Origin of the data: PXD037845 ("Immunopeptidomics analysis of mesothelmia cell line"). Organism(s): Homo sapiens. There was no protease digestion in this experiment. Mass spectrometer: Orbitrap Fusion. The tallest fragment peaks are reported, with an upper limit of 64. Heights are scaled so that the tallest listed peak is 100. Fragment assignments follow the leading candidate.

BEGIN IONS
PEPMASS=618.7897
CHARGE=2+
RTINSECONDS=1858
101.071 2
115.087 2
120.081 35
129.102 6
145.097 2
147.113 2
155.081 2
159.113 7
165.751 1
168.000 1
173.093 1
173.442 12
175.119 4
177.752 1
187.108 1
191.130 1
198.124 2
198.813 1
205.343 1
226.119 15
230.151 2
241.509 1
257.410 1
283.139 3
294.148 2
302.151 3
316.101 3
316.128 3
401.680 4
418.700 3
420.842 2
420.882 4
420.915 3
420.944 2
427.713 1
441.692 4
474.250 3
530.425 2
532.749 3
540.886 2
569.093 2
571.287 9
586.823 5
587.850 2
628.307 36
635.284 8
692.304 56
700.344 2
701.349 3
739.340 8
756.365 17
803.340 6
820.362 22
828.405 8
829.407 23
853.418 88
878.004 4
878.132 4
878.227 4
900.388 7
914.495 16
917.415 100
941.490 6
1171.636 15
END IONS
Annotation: 175.119: y1 +R; 635.284: y5; 692.304: y6 +G; 820.362: y7 +Q; 917.415: y8 +P; 532.749: y9^2+ +F; 173.093: b2 +AT; 571.287: y5-CH4SO; 628.307: y6-CH4SO; 756.365: y7-CH4SO; 803.340: y7-NH3; 401.680: y7-H2O^2+; 853.418: y8-CH4SO; 900.388: y8-NH3; 155.081: b2-H2O; 302.151: b3-H2O; 145.097: a2; 198.124: int(PQ-CO); 226.119: int(PQ); 283.139: int(PQG); 101.071: imm Q; 120.081: imm F
Proposed sequence: ATFPQGPSM[Oxidation]ER
ID confidence: 99%
Monoisotopic mass: 1235.5605 Da
Bond coverage: 6 of 10
Measured neutral mass: 1235.565 Da
Probable co-eluting peptide: SVMRPEQIM[Oxidation]K, charge 2, m/z 617.82; its peaks: 147.113: y1; 187.108: b2; 294.148: y2; 474.250: b4; 700.344: b6; 828.405: b7; 941.490: b8